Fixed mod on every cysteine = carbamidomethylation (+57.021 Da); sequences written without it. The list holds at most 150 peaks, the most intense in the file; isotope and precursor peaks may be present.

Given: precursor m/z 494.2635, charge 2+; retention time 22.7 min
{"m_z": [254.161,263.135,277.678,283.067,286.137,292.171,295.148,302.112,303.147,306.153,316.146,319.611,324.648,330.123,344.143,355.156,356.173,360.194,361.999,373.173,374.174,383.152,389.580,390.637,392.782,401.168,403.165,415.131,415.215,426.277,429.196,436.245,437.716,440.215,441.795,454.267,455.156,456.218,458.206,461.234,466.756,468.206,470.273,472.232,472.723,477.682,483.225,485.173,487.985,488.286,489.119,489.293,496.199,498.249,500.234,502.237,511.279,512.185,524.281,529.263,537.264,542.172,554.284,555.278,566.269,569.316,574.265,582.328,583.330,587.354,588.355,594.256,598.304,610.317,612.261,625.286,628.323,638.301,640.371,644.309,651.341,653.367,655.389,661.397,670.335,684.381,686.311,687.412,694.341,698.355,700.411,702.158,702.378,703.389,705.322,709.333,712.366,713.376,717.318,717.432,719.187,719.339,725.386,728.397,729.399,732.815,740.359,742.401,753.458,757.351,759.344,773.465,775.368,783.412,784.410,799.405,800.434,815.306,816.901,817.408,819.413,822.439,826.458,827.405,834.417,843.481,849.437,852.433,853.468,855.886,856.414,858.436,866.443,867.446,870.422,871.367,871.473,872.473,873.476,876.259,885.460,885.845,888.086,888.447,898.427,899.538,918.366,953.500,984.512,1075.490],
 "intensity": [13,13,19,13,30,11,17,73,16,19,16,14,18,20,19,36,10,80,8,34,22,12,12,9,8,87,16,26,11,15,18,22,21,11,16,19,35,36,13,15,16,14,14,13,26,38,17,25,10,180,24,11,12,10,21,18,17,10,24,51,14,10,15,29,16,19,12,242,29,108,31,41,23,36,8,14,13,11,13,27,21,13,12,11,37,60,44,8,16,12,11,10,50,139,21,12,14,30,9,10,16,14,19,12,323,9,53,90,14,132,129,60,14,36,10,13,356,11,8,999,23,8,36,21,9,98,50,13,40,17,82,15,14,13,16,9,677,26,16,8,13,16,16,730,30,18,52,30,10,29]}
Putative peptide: VADDVKPML
Confidence: firm, 99%
PTMs: none
Monoisotopic mass: 986.5107 Da
Precursor error: +1.8 ppm
Matched intensity: 37%
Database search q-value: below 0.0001
From protein: Succinyl-CoA:3-ketoacid-coenzyme A transferase (PDIGIT_LOCUS8177, A0A9W4UFP7)
Location: 591-599
Taxon: Periconia digitata
Precursor neutral mass: 986.512 Da
Order not shown by the fragments: none
What each peak is: y7 = 817.408 | y8 = 888.447 | y4 = 488.286 | y5 = 587.354 | b4 = 401.168 | b8 = 856.414 | y3 = 360.194 | y6-H2O = 684.381 | y6 = 702.378 | b6-H2O = 610.317 | a4 = 373.173 | y5+i = 588.355 | b3 = 286.137 | b5 = 500.234 | b6-NH3²⁺ = 306.153 | b7 = 725.386 | y8-H2O = 870.422 | y7-H2O = 799.405 | b6 = 628.323 | b4-H2O = 383.152 | y4+i = 489.293

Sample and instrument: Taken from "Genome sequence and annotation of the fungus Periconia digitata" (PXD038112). Origin (species): Periconia digitata. Digestion was done with trypsin. MS used: timsTOF Pro.